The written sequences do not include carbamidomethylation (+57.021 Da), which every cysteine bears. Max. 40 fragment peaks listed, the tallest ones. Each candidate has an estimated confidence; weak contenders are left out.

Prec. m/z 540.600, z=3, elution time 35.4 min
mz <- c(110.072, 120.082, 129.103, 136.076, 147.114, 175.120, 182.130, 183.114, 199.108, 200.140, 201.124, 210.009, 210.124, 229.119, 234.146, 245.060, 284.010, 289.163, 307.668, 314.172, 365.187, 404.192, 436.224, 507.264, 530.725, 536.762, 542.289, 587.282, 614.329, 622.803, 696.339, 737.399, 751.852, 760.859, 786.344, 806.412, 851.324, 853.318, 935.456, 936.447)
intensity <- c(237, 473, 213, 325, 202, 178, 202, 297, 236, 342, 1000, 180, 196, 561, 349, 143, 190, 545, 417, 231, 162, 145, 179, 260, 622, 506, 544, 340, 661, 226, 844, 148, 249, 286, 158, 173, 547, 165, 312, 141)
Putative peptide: VEFATHEEAVAAMSK (prob. 0.99)
Protein match: Heterogeneous nuclear ribonucleoprotein F (HNRNPF, P52597) | Location: 333-347 | Taxon: Homo sapiens | Neutral mass: 1618.778 Da
Matched peaks: 110.072 (Imm-H), 120.082 (Imm-F), 129.103 (y1-18), 147.114 (y1), 201.124 (a2), 229.119 (b2), 234.146 (y2), 365.187 (y3), 436.224 (y4), 507.264 (y5), 536.762 (y10^2+), 587.282 (y11^2+), 622.803 (y12^2+), 696.339 (y13^2+), 751.852 (y14-18^2+), 760.859 (y14^2+), 806.412 (y8), 935.456 (y9)

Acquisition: Organism: Homo sapiens. Spectra were acquired by HCD fragmentation.